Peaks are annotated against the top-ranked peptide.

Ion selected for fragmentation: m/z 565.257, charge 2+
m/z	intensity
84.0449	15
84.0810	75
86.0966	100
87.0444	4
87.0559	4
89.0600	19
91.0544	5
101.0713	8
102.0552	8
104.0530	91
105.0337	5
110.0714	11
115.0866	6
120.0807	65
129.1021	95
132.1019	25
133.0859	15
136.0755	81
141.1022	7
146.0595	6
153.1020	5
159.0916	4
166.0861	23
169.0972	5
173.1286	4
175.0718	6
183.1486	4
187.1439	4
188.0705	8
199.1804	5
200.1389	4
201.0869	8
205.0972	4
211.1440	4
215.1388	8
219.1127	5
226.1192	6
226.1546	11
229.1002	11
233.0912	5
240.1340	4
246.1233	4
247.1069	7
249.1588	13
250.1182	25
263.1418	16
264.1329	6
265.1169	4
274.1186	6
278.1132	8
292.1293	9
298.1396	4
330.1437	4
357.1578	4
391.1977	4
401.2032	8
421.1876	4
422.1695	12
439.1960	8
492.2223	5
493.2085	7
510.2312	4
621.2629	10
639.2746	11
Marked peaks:
- immonium L/I, 86.0966
- immonium M, 104.0530
- immonium Y, 136.0755
- immonium F, 120.0807
- y1+, 132.1019
- y2+, 263.1418
- immonium E-H2O, 84.0449
- b3-NH3+, 422.1695
- b5+, 639.2746
- int. PM, 229.1002
- b5-H2O+, 621.2629
- b2+, 292.1293
- b3+, 439.1960
- immonium E, 102.0552
- a1+, 101.0713
- int. AE, 201.0869
- b4-NH3+, 493.2085
- a2+, 264.1329
- b2-H2O+, 274.1186
- b4-H2O+, 492.2223
- int. FA, 219.1127
- b3-H2O+, 421.1876
- b4+, 510.2312
- int. AEP, 298.1396
Peptide: QYFAEPMML
Probability correct: 99%
Other candidates: none found
Molecular formula: C52H76N10O14S2
Monoisotopic mass: 1128.4984 Da
Intensity explained: 54%
Cleavages seen: 6 of 8
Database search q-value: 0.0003
Source protein: Zinc finger protein RFP (TRIM27, P14373)
Organism: Homo sapiens
Precursor neutral mass: 1128.499 Da
Residues whose order the peaks leave open: Q1-Y2, P6-M7

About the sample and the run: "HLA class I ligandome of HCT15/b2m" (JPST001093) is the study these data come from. The biological material was derived from Homo sapiens. The peptides were measured without protease digestion. Note that the instrument was Q Exactive.